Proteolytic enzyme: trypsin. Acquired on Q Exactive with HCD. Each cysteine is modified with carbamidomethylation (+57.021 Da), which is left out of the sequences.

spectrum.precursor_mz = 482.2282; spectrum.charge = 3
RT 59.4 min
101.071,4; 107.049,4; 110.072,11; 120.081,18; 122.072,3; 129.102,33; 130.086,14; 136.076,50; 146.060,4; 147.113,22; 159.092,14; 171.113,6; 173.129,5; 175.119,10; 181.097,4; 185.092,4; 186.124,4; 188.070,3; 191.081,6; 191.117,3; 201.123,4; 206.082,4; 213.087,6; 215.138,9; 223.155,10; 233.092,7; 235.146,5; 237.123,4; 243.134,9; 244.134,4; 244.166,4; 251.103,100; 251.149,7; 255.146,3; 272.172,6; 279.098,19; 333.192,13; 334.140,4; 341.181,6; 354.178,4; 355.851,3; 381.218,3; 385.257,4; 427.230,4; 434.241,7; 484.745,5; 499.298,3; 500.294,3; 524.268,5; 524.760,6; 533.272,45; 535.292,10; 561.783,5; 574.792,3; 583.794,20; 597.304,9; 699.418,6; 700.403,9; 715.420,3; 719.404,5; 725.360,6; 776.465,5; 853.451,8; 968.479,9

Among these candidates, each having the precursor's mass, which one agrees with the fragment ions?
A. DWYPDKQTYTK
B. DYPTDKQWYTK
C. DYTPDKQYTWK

Candidate C, DYTPDKQYTWK. Matched b and y ions by option: 1 for A, 9 for B and 12 for C.

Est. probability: 99%
Labelled peaks: 147.113 -> y1, 333.192 -> y2, 434.241 -> y3, 597.304 -> y4, 725.360 -> y5, 853.451 -> y6, 427.230 -> y6 2+, 968.479 -> y7, 484.745 -> y7 2+, 533.272 -> y8 2+, 355.851 -> y8 3+, 583.794 -> y9 2+, 279.098 -> b2, 129.102 -> y1-H2O, 130.086 -> y1-NH3, 354.178 -> y5-H2O 2+, 524.268 -> y8-H2O 2+, 524.760 -> y8-NH3 2+, 574.792 -> y9-H2O 2+, 251.103 -> a2, 185.092 -> int(PD-CO), 213.087 -> int(PD), 341.181 -> int(PDK), 101.071 -> imm Q, 136.076 -> imm Y, 159.092 -> imm W